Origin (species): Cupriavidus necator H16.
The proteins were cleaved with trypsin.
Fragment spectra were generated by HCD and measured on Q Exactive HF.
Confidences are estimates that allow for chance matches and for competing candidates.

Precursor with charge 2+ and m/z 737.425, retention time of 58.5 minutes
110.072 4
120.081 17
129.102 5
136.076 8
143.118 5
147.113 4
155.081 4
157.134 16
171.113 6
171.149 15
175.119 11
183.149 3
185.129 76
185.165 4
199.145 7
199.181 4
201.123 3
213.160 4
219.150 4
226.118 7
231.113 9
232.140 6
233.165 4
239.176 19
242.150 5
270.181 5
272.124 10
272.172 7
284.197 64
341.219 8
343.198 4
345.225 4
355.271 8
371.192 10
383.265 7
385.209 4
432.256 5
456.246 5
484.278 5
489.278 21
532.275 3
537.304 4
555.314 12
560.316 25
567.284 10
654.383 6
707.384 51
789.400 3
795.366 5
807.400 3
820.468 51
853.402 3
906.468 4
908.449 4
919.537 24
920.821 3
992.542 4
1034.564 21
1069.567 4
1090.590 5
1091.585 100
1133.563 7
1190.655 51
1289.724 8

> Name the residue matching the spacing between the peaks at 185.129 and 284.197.
A difference of 99.068 is observed; it matches valine (V), residue mass 99.068.

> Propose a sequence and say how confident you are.
LAVVGDVLFAGSIGR
Confidence in the match: confident
Competing matches: nothing close

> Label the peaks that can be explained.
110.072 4 unknown
120.081 17 immonium F
129.102 5 unknown
136.076 8 unknown
143.118 5 int AV-CO
147.113 4 unknown
155.081 4 unknown
157.134 16 a2
171.113 6 int AV
171.149 15 int VV-CO
175.119 11 y1
183.149 3 unknown
185.129 76 b2
185.165 4 int VL-CO
199.145 7 int VV
199.181 4 unknown
201.123 3 int SI
213.160 4 int VL
219.150 4 unknown
226.118 7 unknown
231.113 9 unknown
232.140 6 y2
233.165 4 unknown
239.176 19 unknown
242.150 5 unknown
270.181 5 int AVV
272.124 10 int VGD
272.172 7 unknown
284.197 64 b3
341.219 8 unknown
343.198 4 unknown
345.225 4 y3
355.271 8 a4
371.192 10 int VVGD
383.265 7 b4
385.209 4 int GDVL
432.256 5 y4
456.246 5 unknown
484.278 5 unknown
489.278 21 y5
532.275 3 unknown
537.304 4 b6-H2O
555.314 12 b6
560.316 25 y6
567.284 10 unknown
654.383 6 b7
707.384 51 y7
789.400 3 unknown
795.366 5 unknown
807.400 3 unknown
820.468 51 y8
853.402 3 unknown
906.468 4 unknown
908.449 4 unknown
919.537 24 y9
920.821 3 unknown
992.542 4 unknown
1034.564 21 y10
1069.567 4 unknown
1090.590 5 unknown
1091.585 100 y11
1133.563 7 unknown
1190.655 51 y12
1289.724 8 y13

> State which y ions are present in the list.
y1, y2, y3, y4, y5, y6, y7, y8, y9, y10, y11, y12 and y13.

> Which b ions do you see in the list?
b2, b3, b4, b6 and b7.

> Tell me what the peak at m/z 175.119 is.
m/z: 175.119 | Ion: y1 | Description: the last residue (R), charge 1+

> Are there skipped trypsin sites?
It has none.